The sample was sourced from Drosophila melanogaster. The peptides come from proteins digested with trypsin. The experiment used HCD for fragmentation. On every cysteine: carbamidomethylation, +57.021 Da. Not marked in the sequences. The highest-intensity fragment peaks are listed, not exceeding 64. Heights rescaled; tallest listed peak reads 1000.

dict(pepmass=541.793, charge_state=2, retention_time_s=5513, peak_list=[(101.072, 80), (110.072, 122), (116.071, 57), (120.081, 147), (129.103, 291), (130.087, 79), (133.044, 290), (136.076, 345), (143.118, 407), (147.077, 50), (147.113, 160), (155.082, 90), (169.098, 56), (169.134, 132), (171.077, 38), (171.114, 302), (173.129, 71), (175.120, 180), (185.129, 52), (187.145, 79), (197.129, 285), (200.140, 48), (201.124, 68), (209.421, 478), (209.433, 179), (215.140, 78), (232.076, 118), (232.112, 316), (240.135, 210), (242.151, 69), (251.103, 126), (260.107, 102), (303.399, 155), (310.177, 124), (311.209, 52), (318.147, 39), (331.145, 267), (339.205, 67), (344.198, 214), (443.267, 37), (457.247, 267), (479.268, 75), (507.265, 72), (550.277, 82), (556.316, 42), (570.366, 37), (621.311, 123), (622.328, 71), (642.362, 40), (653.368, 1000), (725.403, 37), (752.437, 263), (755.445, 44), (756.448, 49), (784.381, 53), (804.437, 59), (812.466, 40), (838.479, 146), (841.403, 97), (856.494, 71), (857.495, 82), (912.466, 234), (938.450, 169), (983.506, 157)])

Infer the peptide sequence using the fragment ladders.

Charge 2+ and m/z 541.793 put the neutral mass of the precursor at 1081.571 Da.

y series from the C-terminal end, starting value H2O + H+ (19.018):
y1 147.113: +128.095 = K
y2 310.177: +163.064 = Y
y3 457.247: +147.070 = F
y4 556.316: +99.069 = V
y5 653.368: +97.052 = P
y6 752.437: +99.069 = V
y7 912.466: +160.029 = C(+57.02)
y8 983.506: +71.040 = A
Last y ion to MH+: 99.07 = V

b series (read from the N-terminus; start 1.007, a proton):
b2 171.114: +170.107 = a gap, perhaps A + V, or G + L/I
b3 331.145: +160.031 = C(+57.02)

For the matched peptide, VACVPVFYK, the calculated mass is 1081.563 Da.

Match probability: 99%
Annotated peaks: {"immonium F": 120.081, "y1-H2O": 129.103, "y1-NH3": 130.087, "immonium C(cam)": 133.044, "immonium Y": 136.076, "a2": 143.118, "y1": 147.113, "int. VP-CO": 169.134, "b2": 171.114, "int. VP": 197.129, "int. AC": 232.076, "int. CV-CO": 232.112, "int. CV": 260.107, "y2": 310.177, "b3": 331.145, "int. PVF": 344.198, "int. VPVF": 443.267, "y3": 457.247, "int. PVFY": 507.265, "y4": 556.316, "y5": 653.368, "y6": 752.437, "y7": 912.466, "y8": 983.506}